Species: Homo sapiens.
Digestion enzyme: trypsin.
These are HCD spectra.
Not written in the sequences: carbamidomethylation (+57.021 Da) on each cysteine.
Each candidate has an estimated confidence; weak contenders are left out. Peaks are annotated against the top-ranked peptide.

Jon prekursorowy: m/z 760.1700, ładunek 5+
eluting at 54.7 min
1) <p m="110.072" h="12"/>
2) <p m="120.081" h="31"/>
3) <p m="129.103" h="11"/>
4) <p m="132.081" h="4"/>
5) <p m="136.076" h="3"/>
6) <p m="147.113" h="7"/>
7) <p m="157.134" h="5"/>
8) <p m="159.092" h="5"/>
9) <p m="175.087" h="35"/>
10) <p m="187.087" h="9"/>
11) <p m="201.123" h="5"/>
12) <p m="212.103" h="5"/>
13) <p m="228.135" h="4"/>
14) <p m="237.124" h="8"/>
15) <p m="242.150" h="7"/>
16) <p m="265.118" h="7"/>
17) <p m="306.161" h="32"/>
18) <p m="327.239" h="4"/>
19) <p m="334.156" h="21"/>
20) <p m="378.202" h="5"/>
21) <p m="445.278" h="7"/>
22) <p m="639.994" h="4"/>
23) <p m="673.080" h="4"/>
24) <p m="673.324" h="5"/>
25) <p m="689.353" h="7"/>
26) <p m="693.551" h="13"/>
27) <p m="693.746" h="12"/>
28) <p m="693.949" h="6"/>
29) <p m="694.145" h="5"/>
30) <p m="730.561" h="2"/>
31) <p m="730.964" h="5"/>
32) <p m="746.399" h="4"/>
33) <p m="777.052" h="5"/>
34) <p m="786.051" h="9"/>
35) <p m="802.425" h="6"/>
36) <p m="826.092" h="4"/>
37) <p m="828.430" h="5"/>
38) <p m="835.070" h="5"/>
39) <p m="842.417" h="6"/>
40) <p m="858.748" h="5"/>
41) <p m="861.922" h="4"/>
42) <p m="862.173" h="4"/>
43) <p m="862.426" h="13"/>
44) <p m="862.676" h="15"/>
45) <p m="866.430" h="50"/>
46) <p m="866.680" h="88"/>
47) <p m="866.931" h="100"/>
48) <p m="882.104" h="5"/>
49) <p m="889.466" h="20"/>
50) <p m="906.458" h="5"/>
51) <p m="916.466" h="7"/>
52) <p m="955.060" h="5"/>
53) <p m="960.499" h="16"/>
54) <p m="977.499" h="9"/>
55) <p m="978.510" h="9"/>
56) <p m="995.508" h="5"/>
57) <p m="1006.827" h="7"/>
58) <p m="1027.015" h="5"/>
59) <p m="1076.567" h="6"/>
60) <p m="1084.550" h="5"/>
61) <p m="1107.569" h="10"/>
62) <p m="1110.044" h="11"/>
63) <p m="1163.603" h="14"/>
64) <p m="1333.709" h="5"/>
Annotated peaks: 147.113 y1 +K, 445.278 y4 +VQA, 689.353 y6 +ED, 802.425 y7 +L, 889.466 y8 +S, 960.499 y9 +A, 1107.569 y10 +F, 334.156 b2 +FW, 129.103 y1-H2O, 201.123 y2-NH3, 306.161 a2, 110.072 Imm-H, 120.081 Imm-F, 136.076 Imm-Y, 159.092 Imm-W
Call: FWPNKN(deam)TYKSIQMMRQYTSFHFASLEDVQAK
P(correct): 25%
Lower-ranked matches: FWPN(deam)KNTYKSIQMMRQYTSFHFASLEDVQAK [25%]; FWPNKNTYKSIQMMRQ(deam)YTSFHFASLEDVQAK [15%]; FWPNKNTYKSIQ(deam)MMRQYTSFHFASLEDVQAK [15%]
Precursor neutral mass: 3795.814 Da